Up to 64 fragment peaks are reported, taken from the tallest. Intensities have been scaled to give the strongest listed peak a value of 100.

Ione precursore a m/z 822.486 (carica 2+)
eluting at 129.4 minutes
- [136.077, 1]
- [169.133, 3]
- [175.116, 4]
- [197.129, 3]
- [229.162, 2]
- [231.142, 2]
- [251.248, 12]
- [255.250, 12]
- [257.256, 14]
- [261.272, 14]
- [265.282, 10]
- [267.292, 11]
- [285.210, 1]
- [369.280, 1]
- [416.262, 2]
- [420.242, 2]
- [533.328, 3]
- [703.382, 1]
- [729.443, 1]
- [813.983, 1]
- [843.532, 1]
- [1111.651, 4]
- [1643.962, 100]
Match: [+304.2071]-DIPVLVATDVAAR
Match probability: 90%
Other possibilities: nothing close
Intensity explained: 58%
Bonds covered: 6 of 12
From protein: ATP-dependent RNA helicase DDX42 (Ddx42, G3HCV0)
Neutral mass: 1642.957 Da
Order not fixed by the main ion series: P3-V4, L5-V6, A7-D9, V10-A12
What each peak is: 175.12: y(1), 416.26: y(4), 420.24: b(1), 533.33: b(2), 703.38: y(7), 729.44: b(4), 813.98: prec-NH3++, 1111.65: y(11), 1643.96: prec

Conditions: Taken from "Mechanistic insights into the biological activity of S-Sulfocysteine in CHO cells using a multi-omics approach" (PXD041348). The specimen is from Cricetulus griseus. The sample: run type: fraction series; strain: CHO-K1 GS; material: cells; extract: tryptic peptides, high pH reversed-phase fraction; fraction: fraction 2. The digestion used trypsin. The mass spectrometer used for acquisition was timsTOF Pro.